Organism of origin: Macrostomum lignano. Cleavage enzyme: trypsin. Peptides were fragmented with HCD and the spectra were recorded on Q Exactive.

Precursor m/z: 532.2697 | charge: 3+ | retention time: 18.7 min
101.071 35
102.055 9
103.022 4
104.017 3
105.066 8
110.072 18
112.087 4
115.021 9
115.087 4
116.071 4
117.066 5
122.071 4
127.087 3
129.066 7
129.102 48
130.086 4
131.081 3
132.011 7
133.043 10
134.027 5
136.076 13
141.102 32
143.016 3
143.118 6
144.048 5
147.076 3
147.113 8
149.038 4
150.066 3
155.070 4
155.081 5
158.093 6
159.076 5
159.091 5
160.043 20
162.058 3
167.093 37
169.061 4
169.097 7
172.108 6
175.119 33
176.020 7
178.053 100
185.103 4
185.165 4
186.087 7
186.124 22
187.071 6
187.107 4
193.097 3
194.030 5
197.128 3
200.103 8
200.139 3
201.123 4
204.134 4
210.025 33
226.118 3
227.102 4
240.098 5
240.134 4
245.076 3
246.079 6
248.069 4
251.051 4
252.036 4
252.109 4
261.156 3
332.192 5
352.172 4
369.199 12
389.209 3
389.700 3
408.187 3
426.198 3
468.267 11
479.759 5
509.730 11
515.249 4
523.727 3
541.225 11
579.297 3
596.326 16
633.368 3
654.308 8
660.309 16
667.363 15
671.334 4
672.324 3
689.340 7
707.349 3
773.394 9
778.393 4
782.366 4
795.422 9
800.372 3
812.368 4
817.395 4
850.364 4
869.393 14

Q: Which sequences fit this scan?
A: EGKEDLQQAQVH[Carbamidomethyl]R, 90%

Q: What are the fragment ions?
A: 101.071 (immonium Q), 102.055 (a1), 110.072 (immonium H), 112.087 (immonium R-NH3), 158.093 (y1-NH3), 159.076 (a2), 169.061 (b2-H2O), 175.119 (y1), 185.103 (y2++), 187.071 (b2), 352.172 (y2-NH3), 369.199 (y2), 389.700 (y6-NH3++), 426.198 (b4-H2O), 468.267 (y3), 541.225 (b5-H2O), 579.297 (y4-NH3), 596.326 (y4), 654.308 (b6-H2O), 667.363 (y5), 672.324 (b6), 778.393 (y6-NH3), 782.366 (b7-H2O), 795.422 (y6), 800.372 (b7)

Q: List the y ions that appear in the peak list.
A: y1, y2, y3, y4, y5 and y6.